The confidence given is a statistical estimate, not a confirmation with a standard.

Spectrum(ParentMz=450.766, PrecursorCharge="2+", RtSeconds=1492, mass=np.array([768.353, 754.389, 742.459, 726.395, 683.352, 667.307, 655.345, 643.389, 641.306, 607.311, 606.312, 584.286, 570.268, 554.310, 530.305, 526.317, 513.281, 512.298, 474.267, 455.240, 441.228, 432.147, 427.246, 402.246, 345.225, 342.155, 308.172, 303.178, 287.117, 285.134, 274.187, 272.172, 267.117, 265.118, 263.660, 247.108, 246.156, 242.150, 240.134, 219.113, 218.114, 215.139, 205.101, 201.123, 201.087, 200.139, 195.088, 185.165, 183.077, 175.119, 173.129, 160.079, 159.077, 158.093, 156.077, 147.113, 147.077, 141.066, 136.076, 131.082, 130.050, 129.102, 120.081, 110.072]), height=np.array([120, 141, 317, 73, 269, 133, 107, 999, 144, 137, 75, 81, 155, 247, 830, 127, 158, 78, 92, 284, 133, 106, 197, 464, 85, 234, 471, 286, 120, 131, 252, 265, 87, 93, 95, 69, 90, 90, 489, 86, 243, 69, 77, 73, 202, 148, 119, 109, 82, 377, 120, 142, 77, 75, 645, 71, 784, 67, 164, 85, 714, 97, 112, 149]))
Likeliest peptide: GTVLQVGAR [0.99]
Modifications: none
Theoretical neutral mass: 899.5189 Da
Explained intensity: 33%
Bond coverage: 7 of 8
Measured neutral mass: 899.517 Da
Order taken from the database: G1-T2
Peak annotations: y1 (175.119) | y2 (246.156) | y3 (303.178) | y4 (402.246) | y5 (530.305) | y6 (643.389) | y7 (742.459) | b2 (159.077) | y1-NH3 (158.093) | y5-NH3 (513.281) | b2-H2O (141.066) | b3-H2O (240.134) | a2 (131.082)

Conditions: The biological material was derived from Moorella thermoacetica ATCC 39073. The digesting enzyme was trypsin. Instrument: Orbitrap Fusion Lumos; fragmentation: HCD.